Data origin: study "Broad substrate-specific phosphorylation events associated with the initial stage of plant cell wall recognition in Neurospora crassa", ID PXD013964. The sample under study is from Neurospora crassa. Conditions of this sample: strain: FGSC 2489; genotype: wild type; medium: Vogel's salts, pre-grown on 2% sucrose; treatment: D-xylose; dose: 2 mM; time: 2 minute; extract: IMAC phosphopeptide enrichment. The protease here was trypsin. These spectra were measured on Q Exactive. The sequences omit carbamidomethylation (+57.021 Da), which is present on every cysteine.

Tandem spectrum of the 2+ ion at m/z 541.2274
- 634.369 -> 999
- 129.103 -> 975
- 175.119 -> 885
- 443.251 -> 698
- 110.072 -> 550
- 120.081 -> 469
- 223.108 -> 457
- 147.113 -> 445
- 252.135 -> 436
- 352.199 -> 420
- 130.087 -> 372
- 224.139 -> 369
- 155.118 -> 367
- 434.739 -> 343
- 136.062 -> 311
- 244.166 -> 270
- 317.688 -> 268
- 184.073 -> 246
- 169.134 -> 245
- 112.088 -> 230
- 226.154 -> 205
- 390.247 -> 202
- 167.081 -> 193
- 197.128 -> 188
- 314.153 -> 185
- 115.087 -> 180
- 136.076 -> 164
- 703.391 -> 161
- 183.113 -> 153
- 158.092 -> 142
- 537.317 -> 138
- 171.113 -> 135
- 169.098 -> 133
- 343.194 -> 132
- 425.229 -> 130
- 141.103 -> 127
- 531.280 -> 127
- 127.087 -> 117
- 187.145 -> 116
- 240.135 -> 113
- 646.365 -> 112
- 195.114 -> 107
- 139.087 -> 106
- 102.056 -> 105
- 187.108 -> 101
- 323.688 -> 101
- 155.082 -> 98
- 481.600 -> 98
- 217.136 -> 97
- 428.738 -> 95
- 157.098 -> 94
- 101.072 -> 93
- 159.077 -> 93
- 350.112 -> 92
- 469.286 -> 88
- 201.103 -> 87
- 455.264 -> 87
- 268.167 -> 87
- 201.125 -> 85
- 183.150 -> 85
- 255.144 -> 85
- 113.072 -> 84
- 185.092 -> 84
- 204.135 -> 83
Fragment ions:
175.119	y1 +R
390.247	y3 +SK
537.317	y4 +F
634.369	y5 +P
317.688	y5++
158.092	y1-NH3
703.391	y6-H3PO4
352.199	y6-H3PO4++
183.113	b2-H3PO4
350.112	b3-H3PO4
112.088	imm R-NH3
120.081	imm F
Candidate sequences:
* S(+79.97)LS(+79.97)PFSKR (confidence 0.99)
Mods: phosphorylation on S1 and phosphorylation on S3
Elemental formula: C41H70N12O18P2
Precursor mass error: -0.4 ppm
Cleavages seen: 4 of 7
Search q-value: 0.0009
Protein match: Zinc knuckle-domain-containing protein (NCU01017, Q1K8D2)
Residues: 278-285
Taxon: Neurospora crassa
Measured neutral mass: 1080.440 Da
Residues the ladder does not order: S1-S3, S6-K7